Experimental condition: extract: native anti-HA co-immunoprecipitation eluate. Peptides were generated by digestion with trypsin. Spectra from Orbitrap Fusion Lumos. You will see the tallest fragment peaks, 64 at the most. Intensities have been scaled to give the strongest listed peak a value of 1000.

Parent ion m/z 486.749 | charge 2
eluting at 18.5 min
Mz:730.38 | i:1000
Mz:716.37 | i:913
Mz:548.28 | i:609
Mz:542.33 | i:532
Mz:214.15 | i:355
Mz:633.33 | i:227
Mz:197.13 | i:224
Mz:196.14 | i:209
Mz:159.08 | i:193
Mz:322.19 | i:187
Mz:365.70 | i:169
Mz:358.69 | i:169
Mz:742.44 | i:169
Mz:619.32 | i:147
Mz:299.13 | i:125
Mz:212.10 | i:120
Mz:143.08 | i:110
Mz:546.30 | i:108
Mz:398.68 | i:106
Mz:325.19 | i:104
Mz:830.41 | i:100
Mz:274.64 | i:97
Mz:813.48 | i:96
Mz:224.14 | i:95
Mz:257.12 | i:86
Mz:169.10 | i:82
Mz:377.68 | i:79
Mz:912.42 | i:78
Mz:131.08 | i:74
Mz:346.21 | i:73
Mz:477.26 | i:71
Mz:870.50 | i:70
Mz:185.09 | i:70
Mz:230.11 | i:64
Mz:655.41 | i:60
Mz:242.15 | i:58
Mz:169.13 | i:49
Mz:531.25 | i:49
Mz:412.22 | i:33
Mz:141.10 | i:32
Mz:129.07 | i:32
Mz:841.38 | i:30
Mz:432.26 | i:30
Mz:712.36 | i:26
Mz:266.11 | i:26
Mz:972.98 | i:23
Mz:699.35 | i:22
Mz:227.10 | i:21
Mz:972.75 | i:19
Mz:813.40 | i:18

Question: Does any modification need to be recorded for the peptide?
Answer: Nope.

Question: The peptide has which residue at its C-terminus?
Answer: Residue: arginine (R).

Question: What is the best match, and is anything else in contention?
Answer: AANPAPEFR
Confidence: 99%

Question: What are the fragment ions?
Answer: {"b2": 143.08, "b3": 257.12, "y4++": 274.64, "y2": 322.19, "y6++": 358.69, "y4-NH3": 531.25, "y4": 548.28, "y5": 619.32, "y6-NH3": 699.35, "y6": 716.37, "y7": 830.41}

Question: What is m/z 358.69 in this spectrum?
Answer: The annotation at m/z 358.69 is y6++, which stands for the last 6 residues (PAPEFR), charge 2+.

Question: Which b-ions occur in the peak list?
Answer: b2 and b3.

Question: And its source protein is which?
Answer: EF-hand domain-containing protein (SS50377_10286, V6M015), residues 775 to 783; it is shared, with other genes numbering 1.